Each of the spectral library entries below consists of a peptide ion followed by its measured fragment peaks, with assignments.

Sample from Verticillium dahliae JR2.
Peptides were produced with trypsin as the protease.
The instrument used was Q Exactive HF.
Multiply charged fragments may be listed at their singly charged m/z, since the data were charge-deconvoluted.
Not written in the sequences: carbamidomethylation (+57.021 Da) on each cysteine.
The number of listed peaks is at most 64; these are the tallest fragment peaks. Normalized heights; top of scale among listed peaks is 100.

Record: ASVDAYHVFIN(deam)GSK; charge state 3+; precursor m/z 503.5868
110.072 24 immonium H
113.072 10
120.081 62 immonium F
129.102 27 y1-H2O
130.086 13 y1-NH3
131.081 30 a2
136.076 20 immonium Y
147.113 26 y1
149.045 10
159.076 33 b2
159.090 7
159.113 34
167.055 9
169.098 6
170.060 5
175.119 11
186.091 16
187.108 46
195.087 11 y4-NH3^2+
201.123 16
213.086 9
215.102 21
227.065 5
229.118 6
231.113 100
234.144 5 y2
237.134 10
240.134 12 b3-H2O
245.076 18
249.123 21
259.108 19
286.141 6 internal-VDA
291.166 39 y3
298.141 11
299.061 36
301.131 15
303.212 12
326.134 6
344.976 11
372.165 5 internal-AYH
406.194 44 y4
415.037 14
416.298 17
487.191 5 internal-DAYH
494.292 5
519.276 12 y5
529.383 19
541.355 5
552.307 5
554.331 6
558.265 5
586.262 21
658.425 18
666.346 37 y6
704.431 10
759.470 52
765.415 22 y7
870.503 16
870.512 4
888.509 36
902.464 18
902.473 20 y8
1213.644 9
1251.595 28 y11
ID confidence: 90%

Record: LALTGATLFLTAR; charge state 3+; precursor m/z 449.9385
103.055 3
120.081 100 immonium F
129.103 6
136.076 14
142.123 3
145.097 2 internal-AT-CO
155.081 3 internal-AT-H2O
157.134 30 a2
158.092 8 y1-NH3
159.077 2 internal-TG
169.133 2
173.092 7 internal-AT
175.119 31 y1
185.128 26 b2
187.144 15 internal-LT-CO
197.128 5 internal-LT-H2O
212.103 8 internal-TGA-H2O
215.140 14 internal-LT
226.118 3
229.129 8 y2-NH3
230.114 8 internal-TGA
233.165 19 internal-LF-CO
241.154 2
246.156 12 y2
261.160 9 internal-LF
268.163 9 internal-ALT-H2O
286.176 3 internal-ALT
298.211 5 b3
301.146 2
303.176 2
313.150 9
325.187 6
330.177 9 y3-NH3
343.197 7 internal-ALTG
347.203 69 y3
362.207 2 internal-TLF
380.192 3
381.247 6 b4-H2O
399.261 2 b4
408.224 5
414.234 9
426.233 10
431.271 3
432.296 10
442.276 5 y4-H2O
443.264 6 y4-NH3
444.248 3
460.288 87 y4
479.262 6
497.271 11
509.311 2 b6-H2O
515.283 6
521.309 2
527.317 3 b6
539.322 4
589.349 3 y5-H2O
590.335 2 y5-NH3
592.343 6
607.357 100 y5
610.354 22 b7-H2O
628.366 2 b7
720.443 11 y6
821.484 7 y7
949.543 6 y9
ID confidence: 99%

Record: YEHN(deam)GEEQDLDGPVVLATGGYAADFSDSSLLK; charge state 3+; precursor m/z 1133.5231
254.150 9 internal-GPV
260.197 6 y2
270.108 5 internal-DGP
296.197 5 internal-PVV
325.223 5
341.182 7
351.166 7
353.218 6 internal-GPVV
369.178 8 internal-DGPV
373.282 4 y3
430.173 6 b3
460.313 8 y4
466.304 4
468.247 6
503.227 4
547.345 22 y5
581.328 4
662.372 11 y6
731.261 5 b6
734.288 6 b13-H2O^2+
749.407 23 y7
760.825 4
819.356 6
860.301 7 b7
896.475 39 y8
988.361 12 b8
1011.499 44 y9
1039.403 6
1082.536 74 y10
1103.391 28 b9
1153.574 79 y11
1216.475 29 b10
1313.494 14 b11-H2O
1316.639 33 y12
1331.502 54 b11
1370.509 8 b12-H2O
1373.660 56 y13
1385.557 4
1388.524 59 b12
1421.565 4
1430.679 100 y14
1485.573 25 b13
1513.701 4
1531.727 69 y15
1533.715 11
1538.636 19
1548.618 5
1556.649 44 a14
1566.634 21 b14-H2O
1570.631 4
1584.644 51 b14
1584.666 35
1586.684 5
1602.763 55 y16
1655.704 17
1665.705 11 b15-H2O
1683.712 66 b15
1697.833 9 y17-H2O
1715.845 35 y17
1796.796 10 b16
1796.809 10
1814.925 5 y18
1867.853 5
1868.821 6
ID confidence: 95%